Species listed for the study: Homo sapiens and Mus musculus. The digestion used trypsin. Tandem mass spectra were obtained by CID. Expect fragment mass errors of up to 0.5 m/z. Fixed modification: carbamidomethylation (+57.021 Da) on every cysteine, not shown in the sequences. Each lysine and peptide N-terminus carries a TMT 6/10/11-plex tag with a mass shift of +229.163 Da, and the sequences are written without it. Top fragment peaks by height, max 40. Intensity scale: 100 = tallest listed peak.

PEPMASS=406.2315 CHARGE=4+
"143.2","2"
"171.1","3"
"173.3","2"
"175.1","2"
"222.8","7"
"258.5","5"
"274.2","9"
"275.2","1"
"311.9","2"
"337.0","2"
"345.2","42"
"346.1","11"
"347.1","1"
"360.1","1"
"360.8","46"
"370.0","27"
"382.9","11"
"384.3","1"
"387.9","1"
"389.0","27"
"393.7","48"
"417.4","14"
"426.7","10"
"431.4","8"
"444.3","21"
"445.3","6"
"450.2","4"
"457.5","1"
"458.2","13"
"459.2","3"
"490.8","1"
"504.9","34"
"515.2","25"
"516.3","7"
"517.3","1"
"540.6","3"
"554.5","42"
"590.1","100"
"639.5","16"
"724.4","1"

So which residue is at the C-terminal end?
Residue: arginine (R).

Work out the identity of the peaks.
y2 +VR = 274.2; y3 +A = 345.2; y4 +V = 444.3; y4++ = 222.8; y5 +A = 515.2; y10+++ = 389.0; b2 +ID = 458.2; b5++ +EHH = 431.4; b6++ +F = 504.9; b7++ +V = 554.5; b7+++ = 370.0; b8++ +A = 590.1; b8+++ = 393.7; b9++ +V = 639.5; b9+++ = 426.7; y4 isotope = 445.3; b2 isotope = 459.2; y5 isotope = 516.3

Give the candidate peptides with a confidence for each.
1. IDEHHFVAVAVR, high

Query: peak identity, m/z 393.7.
The m/z 393.7 peak is b8+++, meaning the first 8 residues (IDEHHFVA), charge 3+.

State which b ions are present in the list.
b2, b5, b6, b7, b8 and b9.